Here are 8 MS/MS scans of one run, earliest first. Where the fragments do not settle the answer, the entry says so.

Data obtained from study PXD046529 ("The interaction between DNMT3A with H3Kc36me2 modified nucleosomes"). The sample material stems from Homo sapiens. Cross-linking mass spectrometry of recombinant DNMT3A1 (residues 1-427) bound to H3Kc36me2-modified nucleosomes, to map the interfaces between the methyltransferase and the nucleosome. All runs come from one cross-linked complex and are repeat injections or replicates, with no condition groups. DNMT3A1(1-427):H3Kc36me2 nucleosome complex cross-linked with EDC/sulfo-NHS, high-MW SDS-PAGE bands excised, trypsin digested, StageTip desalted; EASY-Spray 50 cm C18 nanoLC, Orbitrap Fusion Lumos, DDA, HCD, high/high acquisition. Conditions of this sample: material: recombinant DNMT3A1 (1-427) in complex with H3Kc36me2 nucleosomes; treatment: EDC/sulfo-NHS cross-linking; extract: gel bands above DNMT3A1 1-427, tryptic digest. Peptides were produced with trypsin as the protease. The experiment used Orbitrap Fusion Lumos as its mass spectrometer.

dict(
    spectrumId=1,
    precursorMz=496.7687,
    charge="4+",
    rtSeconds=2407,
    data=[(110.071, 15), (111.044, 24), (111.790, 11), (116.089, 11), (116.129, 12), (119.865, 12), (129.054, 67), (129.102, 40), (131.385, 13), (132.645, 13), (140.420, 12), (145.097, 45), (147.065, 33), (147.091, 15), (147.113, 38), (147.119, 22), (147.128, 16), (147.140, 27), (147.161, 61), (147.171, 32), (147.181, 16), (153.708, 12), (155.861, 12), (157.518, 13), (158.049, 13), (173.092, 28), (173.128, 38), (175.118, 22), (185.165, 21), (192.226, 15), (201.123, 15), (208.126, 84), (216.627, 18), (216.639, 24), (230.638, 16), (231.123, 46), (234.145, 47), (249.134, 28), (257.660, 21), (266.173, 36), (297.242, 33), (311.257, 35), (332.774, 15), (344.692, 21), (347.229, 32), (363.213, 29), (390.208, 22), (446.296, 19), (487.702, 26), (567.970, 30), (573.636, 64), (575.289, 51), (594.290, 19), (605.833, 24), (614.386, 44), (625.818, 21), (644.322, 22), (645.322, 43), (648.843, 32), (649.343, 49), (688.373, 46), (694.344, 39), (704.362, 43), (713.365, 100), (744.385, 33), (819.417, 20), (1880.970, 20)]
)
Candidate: KHPPVESGD(-h2o)TPKDPAVISK
Reliability: very low
Other possibilities: KHPPVESGDTPKD(-h2o)PAVISK (very low); KHPPVES(-h2o)GDTPKDPAVISK (very low); KHPPVESGDT(-h2o)PKDPAVISK (very low)
The site of the modification is ambiguous.
Fragment matches (best match): {"110.071": "imm H", "129.102": "y1-H2O", "147.113": "y1", "230.638": "b4 2+", "234.145": "y2", "249.134": "b2-NH3", "344.692": "b6 2+", "347.229": "y3", "363.213": "b3", "446.296": "y4", "573.636": "y17 3+", "614.386": "y6", "648.843": "y13 2+", "649.343": "y13 2+ M+1", "688.373": "b6", "704.362": "y14-H2O 2+", "713.365": "y14 2+", "819.417": "b16 2+"}

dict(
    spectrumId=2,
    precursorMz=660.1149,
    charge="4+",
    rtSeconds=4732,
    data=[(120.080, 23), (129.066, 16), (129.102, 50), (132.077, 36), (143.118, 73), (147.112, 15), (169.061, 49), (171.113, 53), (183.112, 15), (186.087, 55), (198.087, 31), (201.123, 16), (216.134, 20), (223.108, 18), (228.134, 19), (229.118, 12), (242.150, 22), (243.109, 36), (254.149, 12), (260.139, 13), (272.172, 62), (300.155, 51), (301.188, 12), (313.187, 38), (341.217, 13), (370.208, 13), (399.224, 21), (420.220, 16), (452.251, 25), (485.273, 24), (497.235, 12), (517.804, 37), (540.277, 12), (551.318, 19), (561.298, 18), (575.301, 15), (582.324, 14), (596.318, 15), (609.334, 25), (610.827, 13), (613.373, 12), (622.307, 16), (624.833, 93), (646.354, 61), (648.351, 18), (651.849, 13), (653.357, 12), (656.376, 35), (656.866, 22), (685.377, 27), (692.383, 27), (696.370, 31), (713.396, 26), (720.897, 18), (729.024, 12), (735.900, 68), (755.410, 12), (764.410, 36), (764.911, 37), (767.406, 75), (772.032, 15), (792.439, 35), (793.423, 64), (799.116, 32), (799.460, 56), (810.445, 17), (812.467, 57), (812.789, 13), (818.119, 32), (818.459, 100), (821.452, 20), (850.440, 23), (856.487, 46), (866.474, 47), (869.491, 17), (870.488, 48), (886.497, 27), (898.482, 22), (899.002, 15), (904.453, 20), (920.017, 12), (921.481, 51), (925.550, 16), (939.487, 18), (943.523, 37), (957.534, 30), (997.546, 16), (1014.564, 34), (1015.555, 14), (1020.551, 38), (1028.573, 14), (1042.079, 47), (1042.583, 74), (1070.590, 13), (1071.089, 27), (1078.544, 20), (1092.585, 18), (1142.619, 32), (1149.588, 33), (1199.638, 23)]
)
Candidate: GQPSK(cam)PFVGVLSAGINAASPNKELAK
Reliability: low
Other possibilities: (cam)-GQPSKPFVGVLSAGINAASPNKELAK (very low); GQPSKPFVGVLSAGINAASPNK(cam)ELAK (very low)
The site of the modification is ambiguous.
Fragment matches (best match): {"120.080": "imm F", "129.102": "y1-H2O", "147.112": "y1", "169.061": "b2-NH3", "186.087": "b2", "201.123": "y2-NH3", "242.150": "int(AGI)", "370.208": "int(PSK(cam))", "485.273": "int(NKEL)", "582.324": "int(PNKEL)", "613.373": "int(PFVGVL)", "648.351": "y13-NH3 2+", "653.357": "int(PNKELA)", "656.866": "y13 2+", "692.383": "y14 2+", "713.396": "int(PSK(cam)PFV)", "735.900": "y15 2+", "792.439": "y16 2+", "799.460": "y7", "818.119": "y24 3+", "870.488": "y18 2+", "886.497": "y8", "898.482": "b8", "920.017": "y19 2+", "957.534": "y9", "1028.573": "y10", "1042.079": "y21 2+", "1042.583": "y21 2+ M+1", "1142.619": "y11"}

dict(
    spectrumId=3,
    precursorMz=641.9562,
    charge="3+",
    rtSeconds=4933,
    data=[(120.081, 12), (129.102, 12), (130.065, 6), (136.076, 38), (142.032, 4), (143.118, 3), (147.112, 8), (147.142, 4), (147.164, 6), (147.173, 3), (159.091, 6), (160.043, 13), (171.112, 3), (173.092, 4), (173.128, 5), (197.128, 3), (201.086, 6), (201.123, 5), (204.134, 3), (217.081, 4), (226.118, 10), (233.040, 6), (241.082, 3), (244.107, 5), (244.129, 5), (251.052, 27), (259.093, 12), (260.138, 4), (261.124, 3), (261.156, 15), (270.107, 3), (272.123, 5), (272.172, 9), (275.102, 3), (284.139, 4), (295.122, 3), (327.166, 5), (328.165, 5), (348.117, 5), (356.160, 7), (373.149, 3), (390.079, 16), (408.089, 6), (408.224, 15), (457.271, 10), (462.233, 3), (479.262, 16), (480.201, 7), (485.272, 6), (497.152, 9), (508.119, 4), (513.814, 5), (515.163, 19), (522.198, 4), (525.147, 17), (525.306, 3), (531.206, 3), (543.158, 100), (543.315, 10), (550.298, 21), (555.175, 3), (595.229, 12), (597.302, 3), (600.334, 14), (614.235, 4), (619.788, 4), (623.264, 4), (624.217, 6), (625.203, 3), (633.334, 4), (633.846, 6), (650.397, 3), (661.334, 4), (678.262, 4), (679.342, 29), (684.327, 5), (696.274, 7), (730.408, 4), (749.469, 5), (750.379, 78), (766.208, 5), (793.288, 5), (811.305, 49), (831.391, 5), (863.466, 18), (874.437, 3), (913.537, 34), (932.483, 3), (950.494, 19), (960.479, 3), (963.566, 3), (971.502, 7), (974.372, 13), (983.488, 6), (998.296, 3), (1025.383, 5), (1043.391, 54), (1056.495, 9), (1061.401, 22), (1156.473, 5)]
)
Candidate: (+26)-HMNADTDYSIAEAAFNK
Reliability: moderate
Other possibilities: none found
Fragment matches: {"120.081": "imm F", "129.102": "y1-H2O", "136.076": "imm Y", "147.112": "y1", "173.092": "int(AE-CO)", "173.128": "int(SI-CO)", "201.086": "int(AE)", "201.123": "int(SI)", "217.081": "int(DT)", "244.129": "y2-NH3", "261.156": "y2", "272.123": "int(AEA)", "295.122": "b2", "408.224": "y3", "462.233": "y4-NH3", "479.262": "y4", "480.201": "b4", "522.198": "b9-H2O 2+", "531.206": "b9 2+", "550.298": "y5", "595.229": "b5", "623.264": "b11 2+", "661.334": "y6-H2O", "678.262": "b6-H2O", "679.342": "y6", "696.274": "b6", "750.379": "y7", "793.288": "b7-H2O", "811.305": "b7", "863.466": "y8", "932.483": "y9-H2O", "950.494": "y9", "974.372": "b8", "1043.391": "b9-H2O", "1061.401": "b9", "1156.473": "b10-H2O"}

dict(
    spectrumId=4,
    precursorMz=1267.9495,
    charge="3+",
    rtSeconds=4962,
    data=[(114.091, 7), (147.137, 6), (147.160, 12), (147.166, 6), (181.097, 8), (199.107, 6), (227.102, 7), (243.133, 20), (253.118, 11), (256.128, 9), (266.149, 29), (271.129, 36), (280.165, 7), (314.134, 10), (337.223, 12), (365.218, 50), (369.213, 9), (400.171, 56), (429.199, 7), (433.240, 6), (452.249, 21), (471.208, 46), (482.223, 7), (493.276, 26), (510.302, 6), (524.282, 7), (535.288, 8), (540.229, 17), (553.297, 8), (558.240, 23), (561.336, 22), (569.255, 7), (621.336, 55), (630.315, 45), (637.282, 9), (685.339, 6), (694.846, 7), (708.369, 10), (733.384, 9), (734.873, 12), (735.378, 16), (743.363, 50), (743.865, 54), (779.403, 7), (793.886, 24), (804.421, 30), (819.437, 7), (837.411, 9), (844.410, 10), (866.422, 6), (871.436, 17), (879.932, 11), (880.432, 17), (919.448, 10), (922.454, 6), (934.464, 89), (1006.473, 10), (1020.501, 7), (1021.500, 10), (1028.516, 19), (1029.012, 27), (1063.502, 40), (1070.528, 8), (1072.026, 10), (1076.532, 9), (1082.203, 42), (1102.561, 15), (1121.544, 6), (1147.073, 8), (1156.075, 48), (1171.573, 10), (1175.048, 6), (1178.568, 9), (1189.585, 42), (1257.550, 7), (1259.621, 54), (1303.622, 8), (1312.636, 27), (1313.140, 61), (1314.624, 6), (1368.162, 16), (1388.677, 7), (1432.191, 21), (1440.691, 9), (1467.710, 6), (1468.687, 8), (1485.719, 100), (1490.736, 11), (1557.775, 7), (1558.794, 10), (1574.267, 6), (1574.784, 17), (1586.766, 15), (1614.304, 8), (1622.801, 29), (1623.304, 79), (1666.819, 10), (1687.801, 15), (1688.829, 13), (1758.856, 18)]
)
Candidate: (ac)-VEEASPPAVQQPTDPASPTVATTPEPVGSDAGDKNATK
Reliability: high
Other possibilities: none found
Fragment matches: {"114.091": "a1", "181.097": "int(PT-H2O)", "199.107": "int(PT)", "227.102": "int(PE)", "243.133": "a2", "253.118": "b2-H2O", "256.128": "int(ASP)", "266.149": "int(PPA)", "271.129": "b2", "314.134": "int(PTD)", "365.218": "int(PPAV)", "369.213": "int(PTVA)", "400.171": "b3", "429.199": "int(TTPE)", "433.240": "y4", "471.208": "b4", "482.223": "int(PTDPA)", "493.276": "int(PPAVQ)", "524.282": "int(PAVQQ)", "540.229": "b5-H2O", "553.297": "int(PASPTV)", "558.240": "b5", "561.336": "y5", "569.255": "int(PTDPAS)", "621.336": "int(PPAVQQ)", "630.315": "y13 2+", "637.282": "b6-H2O", "733.384": "y7", "743.363": "y15 2+", "743.865": "y15 2+ M+1", "793.886": "y16 2+", "804.421": "y8", "844.410": "y17 2+", "879.932": "y18 2+", "880.432": "y18 2+ M+1", "919.448": "y9", "922.454": "b9", "1006.473": "y10", "1028.516": "y21 2+", "1029.012": "y21 2+ M+1", "1063.502": "y11", "1072.026": "y22 2+", "1147.073": "y24-H2O 2+", "1156.075": "y24 2+", "1178.568": "b11", "1259.621": "y13", "1303.622": "y27-H2O 2+", "1312.636": "y27 2+", "1313.140": "y27 2+ M+1", "1368.162": "y28-NH3 2+", "1388.677": "y14", "1432.191": "y29-NH3 2+", "1440.691": "y29 2+", "1467.710": "y15-H2O", "1468.687": "y15-NH3", "1485.719": "y15", "1574.267": "y32 2+", "1586.766": "y16", "1622.801": "y33 2+", "1623.304": "y33 2+ M+1", "1687.801": "y17", "1758.856": "y18"}

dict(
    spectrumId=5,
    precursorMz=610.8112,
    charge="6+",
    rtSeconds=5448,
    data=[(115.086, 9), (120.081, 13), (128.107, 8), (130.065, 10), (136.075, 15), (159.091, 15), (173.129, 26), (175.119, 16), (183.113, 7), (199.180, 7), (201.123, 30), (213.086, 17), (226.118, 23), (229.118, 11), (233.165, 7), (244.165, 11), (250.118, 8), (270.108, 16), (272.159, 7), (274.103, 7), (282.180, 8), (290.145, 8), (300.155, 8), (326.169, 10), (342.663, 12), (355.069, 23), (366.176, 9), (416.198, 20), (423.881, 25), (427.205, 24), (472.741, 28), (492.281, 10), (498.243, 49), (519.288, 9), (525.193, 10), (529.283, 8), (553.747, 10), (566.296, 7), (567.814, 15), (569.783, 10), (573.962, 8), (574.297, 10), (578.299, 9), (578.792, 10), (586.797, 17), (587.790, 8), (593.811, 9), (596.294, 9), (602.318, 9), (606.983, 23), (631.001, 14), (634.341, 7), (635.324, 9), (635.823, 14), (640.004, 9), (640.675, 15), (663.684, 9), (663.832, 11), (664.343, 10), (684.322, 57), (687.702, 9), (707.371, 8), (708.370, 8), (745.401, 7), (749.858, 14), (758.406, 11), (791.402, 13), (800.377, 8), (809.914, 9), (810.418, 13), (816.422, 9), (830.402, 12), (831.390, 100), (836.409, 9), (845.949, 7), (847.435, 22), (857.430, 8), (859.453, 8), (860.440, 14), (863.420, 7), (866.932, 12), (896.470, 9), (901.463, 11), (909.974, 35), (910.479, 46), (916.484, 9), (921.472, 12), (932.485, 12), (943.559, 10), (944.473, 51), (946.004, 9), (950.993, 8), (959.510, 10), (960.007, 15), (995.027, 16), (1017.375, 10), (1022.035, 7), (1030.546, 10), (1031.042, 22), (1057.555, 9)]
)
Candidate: VTVEHPDK(ac)LEEKFPQVAATGDGPDIIFWAHDR
Reliability: low
Other possibilities: VTVEHPDKLEEK(ac)FPQVAATGDGPDIIFWAHDR (very low)
The site of the modification is ambiguous.
Fragment matches (best match): {"120.081": "imm F", "159.091": "imm W", "173.129": "a2", "175.119": "y1", "183.113": "b2-H2O", "201.123": "b2", "213.086": "int(PD)", "226.118": "int(PQ)", "229.118": "int(VE)", "270.108": "int(DGP)", "274.103": "int(TGD)", "282.180": "b3-H2O", "290.145": "y2", "326.169": "int(PDI)", "342.663": "y5 2+", "366.176": "int(VEH)", "416.198": "y6 2+", "423.881": "y10 3+", "427.205": "y3", "472.741": "y7 2+", "498.243": "y4", "529.283": "y8 2+", "566.296": "b5", "586.797": "y9 2+", "635.324": "y10 2+", "663.832": "y11 2+", "684.322": "y5", "687.702": "b18 3+", "749.858": "y13 2+", "800.377": "y14 2+", "831.390": "y6", "901.463": "b15-H2O 2+", "944.473": "y7", "950.993": "b16-H2O 2+", "960.007": "b16 2+", "1022.035": "b18-H2O 2+", "1031.042": "b18 2+", "1057.555": "y8"}

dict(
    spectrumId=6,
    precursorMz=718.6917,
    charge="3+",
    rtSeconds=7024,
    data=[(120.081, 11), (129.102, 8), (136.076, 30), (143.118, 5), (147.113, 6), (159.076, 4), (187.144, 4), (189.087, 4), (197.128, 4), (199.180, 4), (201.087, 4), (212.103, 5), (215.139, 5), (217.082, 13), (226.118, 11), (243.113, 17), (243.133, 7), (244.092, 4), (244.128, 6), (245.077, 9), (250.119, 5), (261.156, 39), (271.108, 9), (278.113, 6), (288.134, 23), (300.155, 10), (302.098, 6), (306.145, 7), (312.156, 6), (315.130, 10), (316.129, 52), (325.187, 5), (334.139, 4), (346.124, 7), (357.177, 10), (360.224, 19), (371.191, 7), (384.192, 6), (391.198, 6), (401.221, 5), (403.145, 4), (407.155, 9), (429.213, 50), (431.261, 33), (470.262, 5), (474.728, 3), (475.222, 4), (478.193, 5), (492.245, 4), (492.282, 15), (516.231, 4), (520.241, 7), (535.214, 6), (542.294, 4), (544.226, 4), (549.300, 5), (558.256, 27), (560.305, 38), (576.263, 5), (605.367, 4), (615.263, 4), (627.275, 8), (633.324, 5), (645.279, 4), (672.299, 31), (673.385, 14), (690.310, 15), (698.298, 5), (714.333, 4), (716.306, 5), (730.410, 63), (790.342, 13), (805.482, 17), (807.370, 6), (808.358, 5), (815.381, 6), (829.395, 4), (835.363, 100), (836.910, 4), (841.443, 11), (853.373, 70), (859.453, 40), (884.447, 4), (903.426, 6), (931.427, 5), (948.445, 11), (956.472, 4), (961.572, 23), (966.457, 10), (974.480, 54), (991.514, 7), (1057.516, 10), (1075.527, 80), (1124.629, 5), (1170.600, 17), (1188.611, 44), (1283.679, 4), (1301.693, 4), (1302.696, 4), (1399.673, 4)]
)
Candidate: E(cam)FLENYLLTDEGLEAVNK
Reliability: low
Other possibilities: (cam)-EFLENYLLTDEGLEAVNK (very low)
The site of the modification is ambiguous.
Fragment matches (best match): {"120.081": "imm F", "129.102": "y1-H2O", "136.076": "imm Y", "147.113": "y1", "159.076": "a1", "187.144": "int(LT-CO)", "189.087": "int(TD-CO)", "197.128": "int(LT-H2O)", "201.087": "int(EA)", "215.139": "int(LT)", "217.082": "int(TD)", "243.133": "int(LE)", "244.092": "int(EN)", "244.128": "y2-NH3", "245.077": "int(DE)", "250.119": "int(NY-CO)", "261.156": "y2", "278.113": "int(NY)", "300.155": "int(EGL)", "302.098": "int(DEG)", "306.145": "a2", "316.129": "b2-H2O", "334.139": "b2", "346.124": "int(TDE)", "357.177": "int(LEN)", "360.224": "y3", "371.191": "int(GLEA)", "391.198": "int(NYL)", "403.145": "int(TDEG)", "407.155": "int(ENY)", "429.213": "b3-H2O", "431.261": "y4", "520.241": "int(LENY)", "542.294": "y5-H2O", "558.256": "b4-H2O", "560.305": "y5", "576.263": "b4", "672.299": "b5-H2O", "673.385": "y6", "690.310": "b5", "730.410": "y7", "835.363": "b6-H2O", "841.443": "y8-H2O", "853.373": "b6", "859.453": "y8", "948.445": "b7-H2O", "956.472": "y9-H2O", "966.457": "b7", "974.480": "y9", "1057.516": "y10-H2O", "1075.527": "y10", "1170.600": "y11-H2O", "1188.611": "y11", "1283.679": "y12-H2O", "1301.693": "y12", "1302.696": "y12 M+1"}

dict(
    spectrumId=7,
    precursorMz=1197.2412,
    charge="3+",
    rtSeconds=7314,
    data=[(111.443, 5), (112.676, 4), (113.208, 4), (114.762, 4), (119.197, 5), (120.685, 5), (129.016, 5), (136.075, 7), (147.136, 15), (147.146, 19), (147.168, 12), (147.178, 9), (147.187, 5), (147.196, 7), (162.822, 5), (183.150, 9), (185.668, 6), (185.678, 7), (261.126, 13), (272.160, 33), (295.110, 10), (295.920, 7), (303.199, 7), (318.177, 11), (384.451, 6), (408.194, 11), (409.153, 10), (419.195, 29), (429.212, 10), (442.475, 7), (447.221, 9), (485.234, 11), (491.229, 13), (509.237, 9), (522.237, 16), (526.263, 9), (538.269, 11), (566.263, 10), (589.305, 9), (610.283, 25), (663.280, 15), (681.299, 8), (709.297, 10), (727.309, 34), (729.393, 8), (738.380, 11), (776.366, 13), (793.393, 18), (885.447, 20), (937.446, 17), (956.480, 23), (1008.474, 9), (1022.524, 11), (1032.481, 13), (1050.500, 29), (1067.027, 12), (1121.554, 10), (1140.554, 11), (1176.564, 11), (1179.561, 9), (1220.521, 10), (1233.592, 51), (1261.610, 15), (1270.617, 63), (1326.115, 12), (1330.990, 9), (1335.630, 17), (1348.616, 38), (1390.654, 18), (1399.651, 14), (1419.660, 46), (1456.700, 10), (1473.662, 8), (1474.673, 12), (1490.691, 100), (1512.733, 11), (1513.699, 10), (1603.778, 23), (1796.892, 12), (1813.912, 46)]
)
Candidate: SALM(ox)FNLQEPYFTW(diox)PLIAADGGYAFKYENGK
Reliability: high
Other possibilities: none found
Fragment matches: {"136.075": "imm Y", "261.126": "int(LM(ox))", "272.160": "b3", "295.110": "int(M(ox)F)", "318.177": "y3", "408.194": "int(LM(ox)F)", "409.153": "int(M(ox)FN)", "419.195": "b4", "429.212": "y4-H2O", "447.221": "y4", "485.234": "int(NLQE)", "509.237": "int(PYFT)", "522.237": "int(LM(ox)FN)", "538.269": "a5", "566.263": "b5", "610.283": "y5", "663.280": "b6-NH3", "727.309": "int(PYFTW(diox))", "729.393": "b7-CH4SO", "738.380": "y6", "776.366": "b7-NH3", "793.393": "b7", "885.447": "y7", "956.480": "y8", "1032.481": "b9-H2O", "1050.500": "b9", "1067.027": "y19 2+", "1140.554": "y20 2+", "1176.564": "y10", "1233.592": "y11", "1261.610": "y22-H2O 2+", "1270.617": "y22 2+", "1326.115": "y23-H2O 2+", "1348.616": "y12", "1390.654": "y24-NH3 2+", "1419.660": "y13", "1473.662": "y14-NH3", "1474.673": "y14-NH3 M+1", "1490.691": "y14", "1512.733": "y26 2+", "1603.778": "y15", "1796.892": "y17-NH3", "1813.912": "y17"}

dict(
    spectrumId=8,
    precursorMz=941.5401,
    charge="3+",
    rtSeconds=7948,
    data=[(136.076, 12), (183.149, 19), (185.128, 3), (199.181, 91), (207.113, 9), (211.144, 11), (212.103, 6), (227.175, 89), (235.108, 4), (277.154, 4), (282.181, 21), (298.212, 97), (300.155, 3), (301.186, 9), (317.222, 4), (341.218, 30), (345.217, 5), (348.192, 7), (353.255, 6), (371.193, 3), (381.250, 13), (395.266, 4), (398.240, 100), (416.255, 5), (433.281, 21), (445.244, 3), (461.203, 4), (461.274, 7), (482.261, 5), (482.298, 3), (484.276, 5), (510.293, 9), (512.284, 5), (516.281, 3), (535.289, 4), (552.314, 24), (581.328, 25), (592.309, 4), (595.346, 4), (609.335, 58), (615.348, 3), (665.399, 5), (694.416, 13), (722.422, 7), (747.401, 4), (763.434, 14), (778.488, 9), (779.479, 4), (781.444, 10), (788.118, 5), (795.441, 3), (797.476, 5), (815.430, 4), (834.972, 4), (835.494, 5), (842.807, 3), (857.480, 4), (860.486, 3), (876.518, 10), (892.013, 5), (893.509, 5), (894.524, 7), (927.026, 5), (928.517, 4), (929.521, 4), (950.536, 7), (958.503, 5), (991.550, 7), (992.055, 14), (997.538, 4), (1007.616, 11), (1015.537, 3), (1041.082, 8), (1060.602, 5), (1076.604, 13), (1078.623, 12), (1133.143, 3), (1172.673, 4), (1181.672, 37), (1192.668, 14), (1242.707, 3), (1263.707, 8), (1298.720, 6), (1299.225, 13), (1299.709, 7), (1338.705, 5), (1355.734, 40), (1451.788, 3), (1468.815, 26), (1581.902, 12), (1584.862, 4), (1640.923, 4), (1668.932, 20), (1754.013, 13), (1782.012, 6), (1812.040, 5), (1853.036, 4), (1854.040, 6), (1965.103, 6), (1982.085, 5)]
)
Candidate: no confident match